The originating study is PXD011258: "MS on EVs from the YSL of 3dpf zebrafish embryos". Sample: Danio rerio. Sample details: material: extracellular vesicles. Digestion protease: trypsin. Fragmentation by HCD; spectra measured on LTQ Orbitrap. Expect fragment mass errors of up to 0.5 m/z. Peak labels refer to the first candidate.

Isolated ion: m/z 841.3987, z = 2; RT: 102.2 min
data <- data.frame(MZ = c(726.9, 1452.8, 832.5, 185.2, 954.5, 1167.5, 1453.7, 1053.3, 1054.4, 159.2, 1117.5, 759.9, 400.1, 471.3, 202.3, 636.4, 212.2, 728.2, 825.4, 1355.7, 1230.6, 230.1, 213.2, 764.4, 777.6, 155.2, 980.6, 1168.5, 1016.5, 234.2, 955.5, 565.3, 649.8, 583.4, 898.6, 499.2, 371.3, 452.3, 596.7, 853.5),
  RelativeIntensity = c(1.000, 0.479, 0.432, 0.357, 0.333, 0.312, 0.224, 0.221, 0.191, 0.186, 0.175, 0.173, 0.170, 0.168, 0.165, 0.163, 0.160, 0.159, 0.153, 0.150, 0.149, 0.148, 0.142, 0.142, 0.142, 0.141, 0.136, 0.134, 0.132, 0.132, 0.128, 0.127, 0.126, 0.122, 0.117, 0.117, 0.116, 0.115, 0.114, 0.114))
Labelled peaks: {"y2": 234.2, "y4": 452.3, "y5": 583.4, "y7": 825.4, "y8": 954.5, "y9": 1053.3, "y10": 1167.5, "y11 2+": 649.8, "y12": 1355.7, "y13": 1452.8, "y13 2+": 726.9, "y14 2+": 777.6, "b2": 230.1, "b7": 728.2, "b11": 1230.6, "y5-H2O": 565.3, "b2-H2O": 212.2, "a2": 202.3, "precursor-H2O 2+": 832.5, "y8 M+1": 955.5, "y10 M+1": 1168.5, "y13 M+1": 1453.7}
Candidate: QTPGMNVEELMAFSK [99%]
Modifications: none | Monoisotopic mass: 1680.7851 Da | Precursor mass error: -1.4 ppm | Backbone bonds with an ion: 11 of 14 | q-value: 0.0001 | Protein match: Polyamine deacetylase HDAC10 (hdac10, F1QCV2) | Position in protein: 76-90 | Taxon: Danio rerio | Observed mass: 1680.783 Da